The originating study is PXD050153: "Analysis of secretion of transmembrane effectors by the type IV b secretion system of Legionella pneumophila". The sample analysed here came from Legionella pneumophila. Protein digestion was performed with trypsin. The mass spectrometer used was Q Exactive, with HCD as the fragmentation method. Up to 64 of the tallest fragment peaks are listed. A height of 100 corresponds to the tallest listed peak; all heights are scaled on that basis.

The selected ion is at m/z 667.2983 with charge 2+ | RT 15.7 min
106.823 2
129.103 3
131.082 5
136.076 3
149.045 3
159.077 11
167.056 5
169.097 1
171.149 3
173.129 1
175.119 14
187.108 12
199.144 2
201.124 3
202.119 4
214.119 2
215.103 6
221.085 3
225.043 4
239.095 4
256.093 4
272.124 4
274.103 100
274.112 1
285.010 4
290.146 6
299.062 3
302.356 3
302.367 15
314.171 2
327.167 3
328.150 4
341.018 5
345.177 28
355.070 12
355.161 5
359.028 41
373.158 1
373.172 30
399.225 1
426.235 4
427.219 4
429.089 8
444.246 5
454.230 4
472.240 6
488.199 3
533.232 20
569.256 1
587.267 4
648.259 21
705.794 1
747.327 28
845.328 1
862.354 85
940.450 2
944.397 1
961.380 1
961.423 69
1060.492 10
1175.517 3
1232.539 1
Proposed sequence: TGDVVDVDNEDR (0.99)
Mods: none
Formula: C52H84N16O25
Intensity explained: 76%
Bond coverage: 10 of 11
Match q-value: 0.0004
What each peak is: 131.08 a2, 159.08 b2, 171.15 VV-CO internal, 175.12 y1, 187.11 DV-CO internal, 199.14 VV internal, 215.10 DV internal, 256.09 b3-H2O, 272.12 GDV internal, 274.10 b3, 290.15 y2, 314.17 DVV internal, 345.18 a4, 355.16 b4-H2O, 373.17 b4, 444.25 a5, 454.23 b5-H2O, 472.24 b5, 533.23 y4, 569.26 b6-H2O, 587.27 b6, 648.26 y5, 747.33 y6, 845.33 y7-NH3, 862.35 y7, 944.40 y8-NH3, 961.42 y8, 1060.49 y9, 1175.52 y10, 1232.54 y11